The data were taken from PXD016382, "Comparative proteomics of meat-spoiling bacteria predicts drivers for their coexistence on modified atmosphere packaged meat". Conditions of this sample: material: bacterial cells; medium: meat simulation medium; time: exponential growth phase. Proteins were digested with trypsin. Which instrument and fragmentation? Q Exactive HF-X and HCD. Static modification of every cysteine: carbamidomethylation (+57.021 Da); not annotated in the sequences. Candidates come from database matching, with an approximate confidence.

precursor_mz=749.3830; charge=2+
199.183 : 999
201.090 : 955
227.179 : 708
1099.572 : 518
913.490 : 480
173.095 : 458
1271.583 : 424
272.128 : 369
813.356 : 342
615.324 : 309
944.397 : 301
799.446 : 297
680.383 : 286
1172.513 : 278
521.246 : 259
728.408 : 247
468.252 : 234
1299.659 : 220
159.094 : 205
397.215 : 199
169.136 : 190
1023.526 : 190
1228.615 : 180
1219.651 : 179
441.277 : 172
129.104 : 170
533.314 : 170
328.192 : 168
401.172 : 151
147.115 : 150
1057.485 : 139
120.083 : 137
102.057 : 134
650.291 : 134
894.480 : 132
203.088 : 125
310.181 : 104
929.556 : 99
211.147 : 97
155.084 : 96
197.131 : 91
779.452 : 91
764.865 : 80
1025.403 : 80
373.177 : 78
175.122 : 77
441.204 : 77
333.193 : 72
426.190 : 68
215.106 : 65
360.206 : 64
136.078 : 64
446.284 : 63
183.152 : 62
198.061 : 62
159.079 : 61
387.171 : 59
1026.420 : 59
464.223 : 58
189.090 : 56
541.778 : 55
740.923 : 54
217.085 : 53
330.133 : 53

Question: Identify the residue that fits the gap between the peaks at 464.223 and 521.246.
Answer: Between the peaks lies a gap of 57.023, matching glycine (G), for which the residue mass is 57.021.

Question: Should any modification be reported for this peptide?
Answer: No, none.

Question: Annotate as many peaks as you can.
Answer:
- y1, 147.12
- y4, 464.22
- y5, 521.25
- y6, 650.29
- y7, 813.36
- y8, 944.40
- y9, 1057.49
- y10, 1172.51
- y11, 1271.58
- b2, 227.18
- b4, 441.28
- y1-H2O, 129.10
- a2, 199.18
- internal IVD, 328.19
- imm E, 102.06
- imm Y, 136.08

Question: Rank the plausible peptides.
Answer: LIVDLMYEGGMEK
Confidence: almost certain
Probably co-isolated: AEAEWNALFASYK [z=2] - b2 201.09, b3 272.13, y2 310.18, y3 397.22, b4 401.17, y4 468.25, y5 615.32, y6 728.41, y7 799.45, y8 913.49, y9 1099.57, y10 1228.62, y11 1299.66